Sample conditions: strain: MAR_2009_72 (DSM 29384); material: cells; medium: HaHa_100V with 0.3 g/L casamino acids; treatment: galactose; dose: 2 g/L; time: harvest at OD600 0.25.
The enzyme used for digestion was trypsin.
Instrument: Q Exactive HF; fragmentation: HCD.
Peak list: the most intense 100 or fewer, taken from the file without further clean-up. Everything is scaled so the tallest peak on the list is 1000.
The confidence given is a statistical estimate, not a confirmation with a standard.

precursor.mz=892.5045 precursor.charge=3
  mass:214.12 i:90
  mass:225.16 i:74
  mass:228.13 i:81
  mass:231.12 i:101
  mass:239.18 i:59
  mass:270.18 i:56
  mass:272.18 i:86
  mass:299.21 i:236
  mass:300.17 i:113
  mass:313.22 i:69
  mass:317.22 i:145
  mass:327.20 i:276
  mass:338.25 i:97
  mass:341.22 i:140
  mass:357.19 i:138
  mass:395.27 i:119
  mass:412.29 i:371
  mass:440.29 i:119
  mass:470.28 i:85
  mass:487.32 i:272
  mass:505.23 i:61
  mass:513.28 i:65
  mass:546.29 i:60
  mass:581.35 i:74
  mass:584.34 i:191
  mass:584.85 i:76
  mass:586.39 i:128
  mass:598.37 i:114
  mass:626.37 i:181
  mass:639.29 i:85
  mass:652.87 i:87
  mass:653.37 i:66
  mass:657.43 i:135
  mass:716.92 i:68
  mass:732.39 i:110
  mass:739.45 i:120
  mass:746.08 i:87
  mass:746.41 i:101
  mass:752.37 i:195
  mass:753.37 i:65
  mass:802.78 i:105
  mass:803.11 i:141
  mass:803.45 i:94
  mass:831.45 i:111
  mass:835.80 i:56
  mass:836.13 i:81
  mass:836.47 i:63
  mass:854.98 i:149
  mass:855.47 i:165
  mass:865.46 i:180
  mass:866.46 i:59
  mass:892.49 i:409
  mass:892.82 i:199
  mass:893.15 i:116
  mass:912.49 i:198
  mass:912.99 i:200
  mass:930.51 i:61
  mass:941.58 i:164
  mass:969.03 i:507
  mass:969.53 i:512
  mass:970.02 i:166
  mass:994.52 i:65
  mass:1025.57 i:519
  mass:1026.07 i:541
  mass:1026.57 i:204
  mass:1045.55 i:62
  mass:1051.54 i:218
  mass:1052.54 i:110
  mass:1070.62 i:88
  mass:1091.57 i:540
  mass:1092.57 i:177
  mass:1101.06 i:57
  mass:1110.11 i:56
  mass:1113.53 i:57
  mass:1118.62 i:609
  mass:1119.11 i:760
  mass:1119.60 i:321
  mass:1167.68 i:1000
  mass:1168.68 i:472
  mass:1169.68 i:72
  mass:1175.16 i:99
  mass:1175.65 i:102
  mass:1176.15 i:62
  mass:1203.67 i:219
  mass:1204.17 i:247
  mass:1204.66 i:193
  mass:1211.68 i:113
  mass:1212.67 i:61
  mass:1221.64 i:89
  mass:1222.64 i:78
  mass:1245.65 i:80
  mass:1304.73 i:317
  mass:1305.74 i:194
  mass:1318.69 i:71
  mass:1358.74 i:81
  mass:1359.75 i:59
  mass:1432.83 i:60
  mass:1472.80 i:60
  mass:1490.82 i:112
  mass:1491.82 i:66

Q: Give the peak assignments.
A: 214.12 (internal GVG), 228.13 (internal NI), 270.18 (b3), 272.18 (internal LW-CO), 299.21 (y3-H2O), 300.17 (internal LW), 317.22 (y3), 327.20 (b4), 341.22 (internal IAVG), 357.19 (internal GLW), 412.29 (y4-H2O), 440.29 (b5), 470.28 (internal GLWL), 487.32 (y5), 505.23 (internal LDFE), 584.34 (y12^2+), 584.85 (y12^2+ M+1), 586.39 (y6), 598.37 (a6), 626.37 (b6), 652.87 (y13^2+), 653.37 (y13^2+ M+1), 657.43 (y7), 716.92 (y14^2+), 739.45 (b7), 802.78 (y22^3+), 803.11 (y22^3+ M+1), 803.45 (y22^3+ M+2), 835.80 (y23^3+), 836.13 (y23^3+ M+1), 836.47 (y23^3+ M+2), 854.98 (y16^2+), 855.47 (y16^2+ M+1), 912.49 (y17^2+), 912.99 (y17^2+ M+1), 941.58 (y10), 969.03 (y18^2+), 969.53 (y18^2+ M+1), 970.02 (y18^2+ M+2), 1025.57 (y19^2+), 1026.07 (y19^2+ M+1), 1026.57 (y19^2+ M+2), 1070.62 (y11), 1118.62 (y20^2+), 1119.11 (y20^2+ M+1), 1119.60 (y20^2+ M+2), 1167.68 (y12), 1168.68 (y12 M+1), 1169.68 (y12 M+2), 1175.16 (y21^2+), 1175.65 (y21^2+ M+1), 1176.15 (y21^2+ M+2), 1203.67 (y22^2+), 1204.17 (y22^2+ M+1), 1204.66 (y22^2+ M+2), 1304.73 (y13), 1305.74 (y13 M+1), 1432.83 (y14), 1490.82 (b13-H2O), 1491.82 (b13-H2O M+1)

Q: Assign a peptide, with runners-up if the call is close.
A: LGVGLWLLDFEKHPEGNIAVGLGLK
Chance of being right: 99%
Alternative assignments: nothing close